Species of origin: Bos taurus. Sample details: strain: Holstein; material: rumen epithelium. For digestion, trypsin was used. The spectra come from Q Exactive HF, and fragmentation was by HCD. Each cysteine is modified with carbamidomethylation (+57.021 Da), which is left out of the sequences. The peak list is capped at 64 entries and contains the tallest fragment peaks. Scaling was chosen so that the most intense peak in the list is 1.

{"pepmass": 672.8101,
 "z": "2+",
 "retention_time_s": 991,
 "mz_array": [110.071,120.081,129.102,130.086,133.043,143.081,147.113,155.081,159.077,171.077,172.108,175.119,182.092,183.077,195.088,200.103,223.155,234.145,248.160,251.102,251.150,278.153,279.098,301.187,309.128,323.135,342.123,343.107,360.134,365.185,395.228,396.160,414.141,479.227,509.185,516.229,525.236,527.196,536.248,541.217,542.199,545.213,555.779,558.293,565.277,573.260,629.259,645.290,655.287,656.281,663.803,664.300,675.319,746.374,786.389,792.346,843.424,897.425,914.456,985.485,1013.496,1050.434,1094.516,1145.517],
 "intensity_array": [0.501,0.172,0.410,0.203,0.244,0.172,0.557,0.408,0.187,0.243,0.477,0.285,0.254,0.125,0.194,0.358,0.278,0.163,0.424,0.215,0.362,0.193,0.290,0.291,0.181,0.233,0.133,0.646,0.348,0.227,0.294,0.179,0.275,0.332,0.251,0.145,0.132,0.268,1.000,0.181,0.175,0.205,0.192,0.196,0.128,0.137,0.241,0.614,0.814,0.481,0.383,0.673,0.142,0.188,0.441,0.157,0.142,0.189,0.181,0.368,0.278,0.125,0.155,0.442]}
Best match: QACAQLHGNSMK
Confidence in the match: secure, 99%
Mods: only the fixed ones
Formula: C53H89N19O18S2
Calculated mass: 1343.6074 Da
Matched intensity: 65%
Cleavages seen: 9 of 11
Organism: Bos taurus
Specificity: one end was not made by the enzyme
Order not fixed by the main ion series: Q1-A2, L6-H7
Peak annotations: 536.25 = y5, 655.29 = b6-NH3, 664.30 = parent-NH3(2+), 343.11 = b3-NH3, 147.11 = y1, 110.07 = imm. H, 656.28 = y6-NH3, 172.11 = a2, 1145.52 = y10, 786.39 = y7, 129.10 = y1-H2O, 663.80 = parent-H2O(2+), 985.49 = y9, 251.15 = internal LH, 200.10 = b2, 360.13 = b3, 479.23 = y4, 223.16 = internal LH-CO, 414.14 = b4-NH3, 182.09 = b2-H2O, 133.04 = imm. C(cam), 365.19 = y3, 130.09 = y1-NH3, 195.09 = internal HG, 278.15 = y2, 897.43 = y8-NH3, 541.22 = b5-H2O, 309.13 = internal HGN, 914.46 = y8, 396.16 = internal HGNS, 542.20 = b5-NH3, 792.35 = b7-NH3, 573.26 = y10(2+), 342.12 = b3-H2O, 525.24 = b10-H2O(2+), 1050.43 = b10-NH3, 183.08 = b2-NH3